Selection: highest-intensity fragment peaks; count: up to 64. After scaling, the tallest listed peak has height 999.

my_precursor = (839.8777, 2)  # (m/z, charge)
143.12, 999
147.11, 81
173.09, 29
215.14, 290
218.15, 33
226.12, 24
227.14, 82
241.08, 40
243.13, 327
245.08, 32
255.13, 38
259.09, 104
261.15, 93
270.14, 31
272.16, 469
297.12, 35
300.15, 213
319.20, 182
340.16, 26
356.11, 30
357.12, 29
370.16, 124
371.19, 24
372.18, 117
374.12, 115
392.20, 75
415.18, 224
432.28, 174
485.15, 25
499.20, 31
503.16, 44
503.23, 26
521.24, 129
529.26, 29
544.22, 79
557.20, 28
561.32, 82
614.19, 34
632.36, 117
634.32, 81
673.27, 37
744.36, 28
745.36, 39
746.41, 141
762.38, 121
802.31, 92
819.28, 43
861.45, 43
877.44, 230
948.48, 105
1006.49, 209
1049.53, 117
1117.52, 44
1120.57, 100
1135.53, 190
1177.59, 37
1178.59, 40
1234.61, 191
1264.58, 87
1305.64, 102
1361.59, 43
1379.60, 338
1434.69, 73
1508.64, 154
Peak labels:
147.11  y1
218.15  y2
319.20  y3
432.28  y4
561.32  y5
632.36  y6
877.44  y8
1006.49  y9
1135.53  y10
1264.58  y11
1379.60  y12
1508.64  y13
300.15  b2
415.18  b3
544.22  b4
673.27  b5
802.31  b6
1117.52  y10-H2O
1361.59  y12-H2O
143.12  a1
272.16  a2
173.09  int TA
215.14  int LT
241.08  int EE-H2O
243.13  int EL
245.08  int ED
259.09  int EE
356.11  int EDE-H2O
374.12  int EDE
503.16  int EDEE
Proposed sequence: [Carbamidomethyl]-LEDEEEMNAELTAK (confidence 0.80) / other (confidence 0.20)
Measured neutral mass: 1677.741 Da

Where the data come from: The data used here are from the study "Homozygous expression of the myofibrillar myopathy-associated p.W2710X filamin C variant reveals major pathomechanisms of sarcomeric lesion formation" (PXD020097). Source species: Mus musculus. The study examines homozygous knock-in mice carrying the myofibrillar myopathy-associated filamin C p.W2711X truncation to uncover mechanisms of sarcomeric lesion formation. Type I and type II fibers were laser-microdissected from soleus muscle of homozygous and wild-type mice and compared by label-free spectral-counting proteomics. Sample conditions: material: soleus muscle fiber sarcoplasm, laser-microdissected; extract: tryptic digest. The sample was digested using trypsin. These spectra were measured on Q Exactive.